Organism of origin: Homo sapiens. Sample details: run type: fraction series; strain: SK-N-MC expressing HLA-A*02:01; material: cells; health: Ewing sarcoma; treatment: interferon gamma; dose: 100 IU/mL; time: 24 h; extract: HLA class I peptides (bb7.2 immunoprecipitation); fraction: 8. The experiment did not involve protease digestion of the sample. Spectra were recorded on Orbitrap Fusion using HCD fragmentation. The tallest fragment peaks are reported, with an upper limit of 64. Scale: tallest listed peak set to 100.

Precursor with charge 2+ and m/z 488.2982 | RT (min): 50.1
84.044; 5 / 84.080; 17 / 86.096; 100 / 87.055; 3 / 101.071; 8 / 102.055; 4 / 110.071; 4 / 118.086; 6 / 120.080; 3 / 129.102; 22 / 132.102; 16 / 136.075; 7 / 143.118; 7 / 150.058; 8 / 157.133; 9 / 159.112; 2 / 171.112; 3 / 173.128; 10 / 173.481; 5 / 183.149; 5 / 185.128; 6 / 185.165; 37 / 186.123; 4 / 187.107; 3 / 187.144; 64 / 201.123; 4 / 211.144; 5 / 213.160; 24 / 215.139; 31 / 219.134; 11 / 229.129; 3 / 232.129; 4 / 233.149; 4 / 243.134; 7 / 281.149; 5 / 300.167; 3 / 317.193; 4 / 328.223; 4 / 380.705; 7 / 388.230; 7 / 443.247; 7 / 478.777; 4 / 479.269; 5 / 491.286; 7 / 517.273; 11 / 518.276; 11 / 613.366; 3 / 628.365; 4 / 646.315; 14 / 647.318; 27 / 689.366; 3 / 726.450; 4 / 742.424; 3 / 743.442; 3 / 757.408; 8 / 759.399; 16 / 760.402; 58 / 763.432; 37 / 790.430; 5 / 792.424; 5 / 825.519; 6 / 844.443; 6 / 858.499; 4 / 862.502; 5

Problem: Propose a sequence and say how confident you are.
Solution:
1. IVGSKPLYV, high

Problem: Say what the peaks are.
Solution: 84.080 [imm K-NH3], 86.096 [imm L/I], 118.086 [y1], 136.075 [imm Y], 185.165 [a2], 213.160 [b2], 281.149 [y2], 491.286 [y4], 763.432 [y7], 858.499 [b8], 862.502 [y8]